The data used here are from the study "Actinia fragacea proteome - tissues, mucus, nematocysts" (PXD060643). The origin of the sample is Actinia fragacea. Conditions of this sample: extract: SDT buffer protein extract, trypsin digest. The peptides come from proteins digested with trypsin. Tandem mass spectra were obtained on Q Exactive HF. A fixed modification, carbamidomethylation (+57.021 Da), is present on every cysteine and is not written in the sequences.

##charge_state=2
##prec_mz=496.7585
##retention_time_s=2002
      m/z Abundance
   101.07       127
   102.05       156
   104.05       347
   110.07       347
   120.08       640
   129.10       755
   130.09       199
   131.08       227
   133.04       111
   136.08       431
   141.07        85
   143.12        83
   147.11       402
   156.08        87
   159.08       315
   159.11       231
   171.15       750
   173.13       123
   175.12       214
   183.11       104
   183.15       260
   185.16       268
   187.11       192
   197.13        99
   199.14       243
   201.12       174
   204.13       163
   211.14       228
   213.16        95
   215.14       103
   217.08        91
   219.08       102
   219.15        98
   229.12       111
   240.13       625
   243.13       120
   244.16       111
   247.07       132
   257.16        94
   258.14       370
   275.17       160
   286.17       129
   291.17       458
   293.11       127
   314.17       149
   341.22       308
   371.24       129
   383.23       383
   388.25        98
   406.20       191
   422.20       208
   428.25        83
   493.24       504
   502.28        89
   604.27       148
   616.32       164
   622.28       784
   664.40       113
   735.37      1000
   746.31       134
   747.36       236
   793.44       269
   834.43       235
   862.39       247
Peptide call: ASVLEAMSGK
Certainty: high
Competing matches: none
Formula: C41H73N11O15S
Intensity explained: 46%
Protein match: Malate dehydrogenase (LOC116287870, A0A6P8H4G2)
Measured neutral mass: 991.502 Da
Peptide ends: one end was not made by the enzyme
Ion assignments:
ion	m/z
imm E	102.05
imm M	104.05
y1-H2O	129.10
y1-NH3	130.09
a2	131.08
b2-H2O	141.07
y1	147.11
b2	159.08
y2-NH3	187.11
y2	204.13
b3-H2O	240.13
b3	258.14
y3	291.17
LEA internal	314.17
y4	422.20
y5	493.24
y6-H2O	604.27
y6	622.28
y7	735.37
y8	834.43